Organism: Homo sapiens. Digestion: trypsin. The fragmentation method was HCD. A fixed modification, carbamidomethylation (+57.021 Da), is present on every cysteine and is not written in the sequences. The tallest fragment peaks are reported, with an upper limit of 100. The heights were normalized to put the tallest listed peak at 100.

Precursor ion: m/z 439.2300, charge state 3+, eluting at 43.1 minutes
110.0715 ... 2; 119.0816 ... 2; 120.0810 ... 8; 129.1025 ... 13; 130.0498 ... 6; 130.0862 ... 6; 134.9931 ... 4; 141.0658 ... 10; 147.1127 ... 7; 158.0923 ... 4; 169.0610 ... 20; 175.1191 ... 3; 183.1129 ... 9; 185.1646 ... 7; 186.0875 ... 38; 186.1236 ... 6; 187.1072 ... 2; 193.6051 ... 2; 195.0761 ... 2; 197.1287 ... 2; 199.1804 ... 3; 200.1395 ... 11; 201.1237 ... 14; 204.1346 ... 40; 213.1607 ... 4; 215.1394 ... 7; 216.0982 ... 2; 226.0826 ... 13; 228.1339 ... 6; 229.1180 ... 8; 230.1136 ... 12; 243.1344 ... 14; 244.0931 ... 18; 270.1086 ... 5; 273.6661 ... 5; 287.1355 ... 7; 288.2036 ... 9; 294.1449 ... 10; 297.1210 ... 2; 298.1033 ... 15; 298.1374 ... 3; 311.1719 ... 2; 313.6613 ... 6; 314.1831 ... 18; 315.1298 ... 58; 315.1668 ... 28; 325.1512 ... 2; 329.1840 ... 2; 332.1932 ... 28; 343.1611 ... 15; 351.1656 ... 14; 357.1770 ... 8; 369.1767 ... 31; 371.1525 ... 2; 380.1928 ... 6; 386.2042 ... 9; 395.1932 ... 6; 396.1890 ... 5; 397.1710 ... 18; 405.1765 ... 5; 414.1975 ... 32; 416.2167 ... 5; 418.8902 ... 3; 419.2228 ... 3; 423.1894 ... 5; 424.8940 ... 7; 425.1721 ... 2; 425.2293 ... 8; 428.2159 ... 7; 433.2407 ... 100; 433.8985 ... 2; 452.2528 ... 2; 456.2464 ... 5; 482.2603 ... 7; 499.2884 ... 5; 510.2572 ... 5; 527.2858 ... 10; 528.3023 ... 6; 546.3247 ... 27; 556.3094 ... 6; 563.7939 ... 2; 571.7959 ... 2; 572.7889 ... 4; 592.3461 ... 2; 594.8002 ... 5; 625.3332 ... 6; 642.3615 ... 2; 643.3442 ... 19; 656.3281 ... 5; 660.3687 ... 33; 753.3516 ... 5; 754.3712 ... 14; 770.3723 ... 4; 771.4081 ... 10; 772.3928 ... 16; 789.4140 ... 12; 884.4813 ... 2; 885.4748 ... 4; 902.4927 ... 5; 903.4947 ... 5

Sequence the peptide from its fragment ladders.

Taking the precursor at m/z 439.2300 with its charge of 3+, we get a neutral mass of 1314.668 Da.

y series, reading in from the C-terminus, initial value water plus a proton (19.018):
y1 147.1127: +128.0949 = K
y2 204.1346: +57.0219 = G
y3 332.1932: +128.0586 = Q
y4 433.2407: +101.0475 = T
y5 546.3247: +113.0840 = L/I
y6 660.3687: +114.0440 = N
y7 789.4140: +129.0453 = E
y8 902.4927: +113.0787 = L/I
Last y -> MH+ (whole peptide): 413.18 = residues not identified by this step

b fragments, read from the N-terminus, starting with one proton (1.007):
b2 186.0875: +185.0802 = a gap consistent with A + N, or G + Q
b3 315.1298: +129.0423 = E
b4 414.1975: +99.0677 = V
b5 527.2858: +113.0883 = L/I
b6 656.3281: +129.0423 = E
b7 770.3723: +114.0442 = N

Result: (185.0802 Da)EVLENLTQGK, incomplete where a mass is shown. Read L as L or I.

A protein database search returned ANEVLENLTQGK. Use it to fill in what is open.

185.0802 = AN (calculated 185.080)
Calculated mass 1314.678 Da; observed 1314.668 Da.

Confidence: highly likely
Peak assignments:
147.11,y1
204.13,y2
332.19,y3
433.24,y4
546.32,y5
273.67,y5^2
660.37,y6
789.41,y7
902.49,y8
186.09,b2
315.13,b3
414.20,b4
527.29,b5
656.33,b6
770.37,b7
129.10,y1-H2O
130.09,y1-NH3
186.12,y2-H2O
187.11,y2-NH3
314.18,y3-H2O
315.17,y3-NH3
416.22,y4-NH3
642.36,y6-H2O
643.34,y6-NH3
386.20,y7-H2O^2
884.48,y8-H2O
885.47,y8-NH3
169.06,b2-NH3
297.12,b3-H2O
298.10,b3-NH3
396.19,b4-H2O
397.17,b4-NH3
510.26,b5-NH3
158.09,a2
287.14,a3
499.29,a5
185.16,VL-CO internal
197.13,LT-H2O internal
200.14,NL-CO internal
201.12,EV-CO internal
213.16,VL internal
215.14,LT internal
216.10,NE-CO internal
226.08,NE-H2O internal
228.13,NL internal
229.12,EV internal
230.11,TQ internal
243.13,LE internal
244.09,NE internal
311.17,NLT-H2O internal
325.15,NEV-H2O internal
329.18,NLT internal
343.16,NEV internal
357.18,LEN internal
456.25,NEVL internal
903.49,y8 isotope